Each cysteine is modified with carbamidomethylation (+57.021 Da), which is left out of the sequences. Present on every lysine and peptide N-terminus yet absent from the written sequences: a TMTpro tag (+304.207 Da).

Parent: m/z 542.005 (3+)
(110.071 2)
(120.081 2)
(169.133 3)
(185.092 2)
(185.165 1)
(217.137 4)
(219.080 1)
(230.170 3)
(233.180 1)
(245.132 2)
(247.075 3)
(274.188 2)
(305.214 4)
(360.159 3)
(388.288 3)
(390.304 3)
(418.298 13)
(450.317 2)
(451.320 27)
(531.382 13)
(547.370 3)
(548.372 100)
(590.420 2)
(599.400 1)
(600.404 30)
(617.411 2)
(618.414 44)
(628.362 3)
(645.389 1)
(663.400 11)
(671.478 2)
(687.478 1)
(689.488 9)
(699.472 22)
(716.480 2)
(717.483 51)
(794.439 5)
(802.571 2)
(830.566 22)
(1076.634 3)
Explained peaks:
451.32	y1 +K
548.37	y2 +P
663.40	y3 +D
794.44	y4 +M
418.30	b1 +L
531.38	b2 +L
618.41	b3 +S
717.48	b4 +V
830.57	b5 +L
1076.63	b7 +MD
645.39	y3-H2O
600.40	b3-H2O
699.47	b4-H2O
390.30	a1
590.42	a3
689.49	a4
802.57	a5
217.14	int(LM-CO)
219.08	int(MD-CO)
245.13	int(LM)
247.08	int(MD)
360.16	int(LMD)
305.21	cleaved tag
Assignment: LLSVLMDPK
Match confidence: 99%
PTMs: only the fixed ones | Formula: C62[13C]14H132N12[15N]4O19S | Calculated mass: 1622.9926 Da | Source protein: Rho GTPase-activating protein 26 (Arhgap26, A0A8I6APL5) | Location: 423-431 | Observed mass: 1622.993 Da

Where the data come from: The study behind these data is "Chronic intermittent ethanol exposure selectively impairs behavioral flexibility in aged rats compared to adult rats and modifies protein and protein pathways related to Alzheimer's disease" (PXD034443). The sample analysed here came from Rattus norvegicus. Recorded for this sample: material: hippocampus; time: young adult (8 weeks old at start); tmt mix: ethanol gavage and water gavage rats; fraction: 1. Digest: trypsin. Instrument for these spectra: Q Exactive HF.